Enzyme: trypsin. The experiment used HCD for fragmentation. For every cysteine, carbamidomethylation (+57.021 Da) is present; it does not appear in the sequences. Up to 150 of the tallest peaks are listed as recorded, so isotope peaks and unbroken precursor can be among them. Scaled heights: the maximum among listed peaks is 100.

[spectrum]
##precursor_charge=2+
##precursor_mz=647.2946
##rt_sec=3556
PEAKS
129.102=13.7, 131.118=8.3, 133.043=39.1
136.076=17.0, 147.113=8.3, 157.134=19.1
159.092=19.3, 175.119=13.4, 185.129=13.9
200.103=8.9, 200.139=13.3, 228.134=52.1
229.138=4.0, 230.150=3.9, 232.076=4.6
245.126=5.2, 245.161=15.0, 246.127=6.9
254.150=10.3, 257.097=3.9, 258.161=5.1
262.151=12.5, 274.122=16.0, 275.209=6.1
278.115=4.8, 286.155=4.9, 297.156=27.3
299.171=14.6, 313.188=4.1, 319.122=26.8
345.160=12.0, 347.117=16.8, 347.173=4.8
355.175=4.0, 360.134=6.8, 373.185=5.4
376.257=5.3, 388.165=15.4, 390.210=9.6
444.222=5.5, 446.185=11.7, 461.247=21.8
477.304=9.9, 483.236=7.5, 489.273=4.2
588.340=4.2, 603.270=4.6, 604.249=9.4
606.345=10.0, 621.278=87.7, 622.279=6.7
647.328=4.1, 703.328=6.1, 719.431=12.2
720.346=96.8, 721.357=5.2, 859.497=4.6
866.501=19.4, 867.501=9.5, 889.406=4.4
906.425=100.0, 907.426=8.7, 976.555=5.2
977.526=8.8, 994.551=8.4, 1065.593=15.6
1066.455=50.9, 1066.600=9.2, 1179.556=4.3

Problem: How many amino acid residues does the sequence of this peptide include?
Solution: The peptide is 10 residues long.

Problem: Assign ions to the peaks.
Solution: 175.12 (y1 +R) | 262.15 (y2 +S) | 390.21 (y3 +Q) | 461.25 (y4 +A) | 621.28 (y5 +C) | 720.35 (y6 +V) | 906.43 (y7 +W) | 1066.46 (y8 +C) | 228.13 (b2 +[+43.0058]-AL) | 388.17 (b3 +C) | 245.13 (y2-NH3) | 373.19 (y3-NH3) | 444.22 (y4-NH3) | 603.27 (y5-H2O) | 604.25 (y5-NH3) | 889.41 (y7-NH3) | 200.14 (a2) | 200.10 (AQ internal) | 232.08 (CA internal) | 246.13 (LC-CO internal) | 258.16 (WV-CO internal) | 274.12 (LC internal) | 286.16 (WV internal) | 319.12 (CW-CO internal) | 347.12 (CW internal) | 360.13 (CAQ internal) | 446.19 (CWV internal) | 133.04 (C(cam) immonium) | 159.09 (W immonium) | 229.14 (b2 isotope) | 622.28 (y5 isotope) | 907.43 (y7 isotope)

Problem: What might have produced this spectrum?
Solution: [+43.0058]-ALCWVCAQSR
Confidence: very high

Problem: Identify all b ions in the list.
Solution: b2 and b3.

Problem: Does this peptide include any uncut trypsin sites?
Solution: Missed sites: 0.

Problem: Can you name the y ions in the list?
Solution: y1, y2, y3, y4, y5, y6, y7 and y8.

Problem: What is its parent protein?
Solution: E3 ubiquitin-protein ligase TRIM21 (TRIM21, P19474), residues 109 to 118.